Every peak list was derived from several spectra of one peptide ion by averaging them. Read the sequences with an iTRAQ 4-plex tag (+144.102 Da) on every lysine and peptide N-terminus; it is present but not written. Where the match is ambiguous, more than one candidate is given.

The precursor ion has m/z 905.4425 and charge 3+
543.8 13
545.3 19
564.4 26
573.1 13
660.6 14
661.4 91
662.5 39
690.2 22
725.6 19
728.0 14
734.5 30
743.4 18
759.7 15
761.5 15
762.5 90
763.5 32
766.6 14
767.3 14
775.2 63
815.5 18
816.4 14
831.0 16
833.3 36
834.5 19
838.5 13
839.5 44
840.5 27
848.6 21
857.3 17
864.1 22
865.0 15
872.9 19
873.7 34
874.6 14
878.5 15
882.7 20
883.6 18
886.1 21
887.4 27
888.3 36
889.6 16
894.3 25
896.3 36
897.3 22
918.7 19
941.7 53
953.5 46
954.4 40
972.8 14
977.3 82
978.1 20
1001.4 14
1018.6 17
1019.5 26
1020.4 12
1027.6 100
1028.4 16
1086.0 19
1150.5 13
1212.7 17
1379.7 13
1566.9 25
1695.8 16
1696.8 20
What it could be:
  WVDFFNPDSQSVEWATPWSK (prob. 0.99)
Formula: C123[13C]6H176N28[15N]2O35
Bond coverage: 11 of 19
Fragment matches: 564.4 is y3; 661.4 is y4; 762.5 is y5; 1019.5 is y7; 545.3 is b3; 839.5 is b5; 953.5 is b6; 734.5 is b11 2+; 1566.9 is b12; 1695.8 is b13; 848.6 is b13 2+; 941.7 is b14 2+; 977.3 is b15 2+; 1027.6 is b16 2+; 1212.7 is b19 2+; 815.5 is y6-H2O; 766.6 is y12-H2O 2+; 725.6 is b11-H2O 2+; 1018.6 is b16-H2O 2+; 775.2 is b12-H2O 2+ or y12 2+; 833.3 is y6 or y13 2+; 662.5 is y4 isotope; 763.5 is y5 isotope; 840.5 is b5 isotope; 1020.4 is y7 isotope; 1696.8 is b13 isotope

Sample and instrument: The sample was taken from Arabidopsis thaliana. Spectra were acquired by CID fragmentation. Low-resolution MS/MS; allow 0.5 m/z on fragment masses.